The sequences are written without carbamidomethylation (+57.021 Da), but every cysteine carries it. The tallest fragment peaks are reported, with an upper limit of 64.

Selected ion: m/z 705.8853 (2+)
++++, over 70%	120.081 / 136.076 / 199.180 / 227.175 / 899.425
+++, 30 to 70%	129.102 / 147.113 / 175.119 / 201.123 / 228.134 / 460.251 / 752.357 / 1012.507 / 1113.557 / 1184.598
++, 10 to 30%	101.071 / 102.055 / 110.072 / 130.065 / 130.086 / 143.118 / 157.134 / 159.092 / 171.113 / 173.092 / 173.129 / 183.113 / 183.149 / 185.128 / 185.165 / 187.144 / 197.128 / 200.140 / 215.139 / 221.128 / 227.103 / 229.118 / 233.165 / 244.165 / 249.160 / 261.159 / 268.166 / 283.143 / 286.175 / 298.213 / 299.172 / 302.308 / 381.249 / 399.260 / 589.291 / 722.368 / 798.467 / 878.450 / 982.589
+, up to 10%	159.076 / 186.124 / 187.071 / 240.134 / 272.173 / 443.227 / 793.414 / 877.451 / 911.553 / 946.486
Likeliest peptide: LLATLFYEPSTR 0.99
Theoretical neutral mass: 1409.7555 Da | Precursor mass error: +0.4 ppm | Explained intensity: 61% | Backbone bonds with an ion: 8 of 11 | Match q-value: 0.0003 | Measured neutral mass: 1409.756 Da
Explained peaks: 102.06 is immonium E, 120.08 is immonium F, 136.08 is immonium Y, 157.13 is LA-28 internal, 173.09 is AT internal, 175.12 is y1, 185.13 is LA internal, 187.14 is TL-28 internal, 197.13 is TL-18 internal, 199.18 is a2, 215.14 is TL internal, 227.10 is EP internal, 227.18 is b2, 233.17 is LF-28 internal, 261.16 is LF internal, 268.17 is LAT-18 internal, 286.18 is LAT internal, 298.21 is b3, 381.25 is b4-18, 399.26 is b4, 443.23 is y4-17, 460.25 is y4, 589.29 is y5, 752.36 is y6, 899.43 is y7, 1012.51 is y8, 1113.56 is y9, 1184.60 is y10

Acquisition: Proteins were cut into peptides with trypsin.